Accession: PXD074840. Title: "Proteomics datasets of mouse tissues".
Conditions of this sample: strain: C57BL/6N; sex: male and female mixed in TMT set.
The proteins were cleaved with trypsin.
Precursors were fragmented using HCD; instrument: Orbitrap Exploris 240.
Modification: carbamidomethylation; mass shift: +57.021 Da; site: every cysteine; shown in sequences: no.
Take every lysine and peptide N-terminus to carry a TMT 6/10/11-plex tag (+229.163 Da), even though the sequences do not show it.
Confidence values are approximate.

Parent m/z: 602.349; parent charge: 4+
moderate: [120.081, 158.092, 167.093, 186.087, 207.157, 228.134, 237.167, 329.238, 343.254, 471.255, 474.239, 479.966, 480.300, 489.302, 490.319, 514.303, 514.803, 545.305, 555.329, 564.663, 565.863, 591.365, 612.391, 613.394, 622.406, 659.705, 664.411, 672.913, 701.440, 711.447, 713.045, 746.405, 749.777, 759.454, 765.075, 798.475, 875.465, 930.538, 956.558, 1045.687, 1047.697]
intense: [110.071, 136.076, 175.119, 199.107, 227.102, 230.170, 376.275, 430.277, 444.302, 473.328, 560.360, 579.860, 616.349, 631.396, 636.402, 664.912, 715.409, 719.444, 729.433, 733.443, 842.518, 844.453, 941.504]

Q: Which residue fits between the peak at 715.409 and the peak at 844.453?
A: The two peaks differ by 129.044; this matches glutamate (E), residue mass 129.043.

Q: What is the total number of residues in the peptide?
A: The peptide is 18 residues long.

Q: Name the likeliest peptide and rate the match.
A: {"VLTEKELGHPEIGDAIAR": 0.99}

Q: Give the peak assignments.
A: 664.912: b8(2+), 110.071: imm H, 729.433: internal EKEL, 230.170: intact tag, 715.409: y7, 941.504: y9, 227.102: internal PE, 579.860: b6(2+), 844.453: y8, 733.443: b9(2+), 430.277: y4, 636.402: b7(2+), 175.119: y1, 199.107: internal PE-CO, 616.349: internal EKE, 489.302: b9(3+), 471.255: y9(2+), 701.440: internal LTEK, 158.092: y1-NH3, 329.238: b1, 659.705: b14(3+), 545.305: y5, 564.663: b11(3+)

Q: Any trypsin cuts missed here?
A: Yes; the enzyme missed 1, after K5.

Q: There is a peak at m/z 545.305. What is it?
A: Peak at m/z 545.305, assigned y5: the last 5 residues (DAIAR), charge 1+.

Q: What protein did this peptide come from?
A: Farnesyl pyrophosphate synthase (Fdps, Q920E5), residues 27 to 44.

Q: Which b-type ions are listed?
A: b1, b6, b7, b8, b9, b11 and b14.